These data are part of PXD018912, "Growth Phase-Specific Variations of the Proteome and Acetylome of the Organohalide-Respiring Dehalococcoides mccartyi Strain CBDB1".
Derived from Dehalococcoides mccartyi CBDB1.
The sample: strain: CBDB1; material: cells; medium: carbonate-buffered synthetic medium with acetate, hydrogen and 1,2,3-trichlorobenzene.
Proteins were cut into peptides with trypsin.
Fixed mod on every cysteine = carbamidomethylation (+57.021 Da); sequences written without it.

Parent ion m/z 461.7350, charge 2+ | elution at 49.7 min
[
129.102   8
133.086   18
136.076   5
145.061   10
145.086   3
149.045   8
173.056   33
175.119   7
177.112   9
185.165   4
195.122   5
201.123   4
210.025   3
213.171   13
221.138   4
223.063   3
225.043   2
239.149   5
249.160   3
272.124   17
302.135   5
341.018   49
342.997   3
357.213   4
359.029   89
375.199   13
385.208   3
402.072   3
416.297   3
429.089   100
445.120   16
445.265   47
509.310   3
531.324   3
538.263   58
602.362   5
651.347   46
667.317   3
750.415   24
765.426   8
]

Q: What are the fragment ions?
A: 175.12 = y1 +R; 375.20 = y3 +AE; 538.26 = y4 +Y; 651.35 = y5 +I; 750.42 = y6 +V; 173.06 = b1 +[Carbamyl]-E; 272.12 = b2 +V; 385.21 = b3 +I; 145.06 = a1; 357.21 = a3; 136.08 = imm. Y

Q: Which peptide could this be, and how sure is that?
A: [Carbamyl]-EVIYAER
ID confidence: highly likely, 90%